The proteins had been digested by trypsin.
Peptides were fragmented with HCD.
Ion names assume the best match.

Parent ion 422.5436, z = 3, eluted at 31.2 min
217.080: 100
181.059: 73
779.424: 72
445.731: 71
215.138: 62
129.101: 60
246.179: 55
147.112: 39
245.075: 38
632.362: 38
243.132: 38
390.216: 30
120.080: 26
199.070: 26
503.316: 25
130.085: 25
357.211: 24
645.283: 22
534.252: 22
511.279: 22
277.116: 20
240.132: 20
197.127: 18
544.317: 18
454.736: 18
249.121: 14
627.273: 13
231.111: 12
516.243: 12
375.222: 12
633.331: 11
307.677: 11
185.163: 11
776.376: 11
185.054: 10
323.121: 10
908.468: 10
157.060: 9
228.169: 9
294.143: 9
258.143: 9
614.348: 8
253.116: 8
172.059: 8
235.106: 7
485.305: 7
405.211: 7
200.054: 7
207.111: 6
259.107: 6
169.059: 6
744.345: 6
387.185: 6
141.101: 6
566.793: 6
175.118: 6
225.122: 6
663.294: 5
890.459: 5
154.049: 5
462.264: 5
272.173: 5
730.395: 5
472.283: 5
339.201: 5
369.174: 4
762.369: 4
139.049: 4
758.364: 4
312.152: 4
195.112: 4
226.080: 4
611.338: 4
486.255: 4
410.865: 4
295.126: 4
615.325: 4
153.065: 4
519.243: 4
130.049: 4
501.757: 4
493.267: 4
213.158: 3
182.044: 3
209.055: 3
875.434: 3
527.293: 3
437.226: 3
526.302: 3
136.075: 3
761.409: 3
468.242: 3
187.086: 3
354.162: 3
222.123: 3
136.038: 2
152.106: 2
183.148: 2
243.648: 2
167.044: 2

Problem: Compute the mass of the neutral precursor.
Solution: Evaluating 3 × (m/z − 1.00728) gives 1264.609 Da.

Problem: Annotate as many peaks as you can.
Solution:
147.112  y(1) +K
246.179  y(2) +V
375.222  y(3) +E
503.316  y(4) +K
632.362  y(5) +E
779.424  y(6) +F
390.216  y(6)^2
908.468  y(7) +E
454.736  y(7)^2
511.279  y(8)^2 +L
245.075  b(2) +DE
129.101  y(1)-H2O
130.085  y(1)-NH3
228.169  y(2)-H2O
357.211  y(3)-H2O
485.305  y(4)-H2O
243.648  y(4)-NH3^2
614.348  y(5)-H2O
615.325  y(5)-NH3
307.677  y(5)-H2O^2
761.409  y(6)-H2O
890.459  y(7)-H2O
445.731  y(7)-H2O^2
566.793  y(9)-H2O^2
217.080  a(2)
215.138  internal EL-CO
225.122  internal EL-H2O
240.132  internal EK-H2O
243.132  internal EL
249.121  internal EF-CO
258.143  internal EK
259.107  internal EF-H2O
277.116  internal EF
369.174  internal EKE-H2O
387.185  internal EKE
405.211  internal FEK
486.255  internal EKEV
519.243  internal ELEF
534.252  internal EFEK
120.080  imm. F

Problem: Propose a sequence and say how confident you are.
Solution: DELEFEKEVK
P(correct): 99%

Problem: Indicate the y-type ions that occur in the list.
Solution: y1, y2, y3, y4, y5, y6, y7 and y8.

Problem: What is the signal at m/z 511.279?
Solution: That peak, m/z 511.279, is y(8)^2: the last 8 residues (LEFEKEVK), charge 2+.

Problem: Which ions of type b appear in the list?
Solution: b2.